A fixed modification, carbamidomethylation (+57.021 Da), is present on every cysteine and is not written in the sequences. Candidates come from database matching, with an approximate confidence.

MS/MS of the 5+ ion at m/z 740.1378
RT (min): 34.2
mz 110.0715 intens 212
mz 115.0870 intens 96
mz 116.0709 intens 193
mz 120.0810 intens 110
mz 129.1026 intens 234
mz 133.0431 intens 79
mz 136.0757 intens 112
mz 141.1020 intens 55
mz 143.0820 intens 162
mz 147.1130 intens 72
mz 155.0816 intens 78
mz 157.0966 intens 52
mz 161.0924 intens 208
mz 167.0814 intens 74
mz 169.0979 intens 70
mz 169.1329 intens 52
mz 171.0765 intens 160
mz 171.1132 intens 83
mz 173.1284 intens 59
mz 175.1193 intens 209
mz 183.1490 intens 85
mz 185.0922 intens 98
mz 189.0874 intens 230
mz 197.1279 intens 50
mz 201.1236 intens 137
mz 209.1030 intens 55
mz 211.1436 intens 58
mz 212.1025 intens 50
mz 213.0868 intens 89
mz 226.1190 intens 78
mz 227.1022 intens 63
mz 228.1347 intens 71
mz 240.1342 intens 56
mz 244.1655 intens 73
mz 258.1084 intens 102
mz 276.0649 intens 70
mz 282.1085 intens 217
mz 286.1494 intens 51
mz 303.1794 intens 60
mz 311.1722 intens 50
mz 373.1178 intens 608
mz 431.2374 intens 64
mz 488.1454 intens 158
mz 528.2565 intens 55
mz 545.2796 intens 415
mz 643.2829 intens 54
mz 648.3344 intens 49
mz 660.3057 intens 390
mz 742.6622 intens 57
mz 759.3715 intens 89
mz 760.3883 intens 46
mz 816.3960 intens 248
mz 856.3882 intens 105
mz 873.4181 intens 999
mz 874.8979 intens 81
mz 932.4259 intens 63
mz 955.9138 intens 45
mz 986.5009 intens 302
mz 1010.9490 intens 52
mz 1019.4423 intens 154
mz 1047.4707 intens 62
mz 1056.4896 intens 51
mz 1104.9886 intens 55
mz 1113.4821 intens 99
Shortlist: {"STSSDNSSSHHGENKQNLTVDPCDILGGVDNQQR": "strong"}
Modifications: only the fixed ones; Monoisotopic mass: 3695.6466 Da
Peak identities:
imm(H)	110.07
int GV-CO	129.10
imm(C(cam))	133.04
int GV	157.10
a2	161.09
b2-H2O	171.08
int LG	171.11
int TV-CO	173.13
y1	175.12
int DP-CO	185.09
b2	189.09
int TV	201.12
int DP	213.09
int NL	228.13
b3-H2O	258.11
int CD	276.06
y2-NH3	286.15
y2	303.18
int DPC	373.12
y3	431.24
int DPCD	488.15
y4-NH3	528.26
y4	545.28
y5-NH3	643.28
y5	660.31
b21+++	742.66
y6	759.37
y7	816.40
y8-NH3	856.39
y8	873.42
b18++	955.91
y9	986.50
b21++	1113.48

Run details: Sample conditions: run type: standard. Ions fragmented via HCD. These are synthetic peptides, not a digest.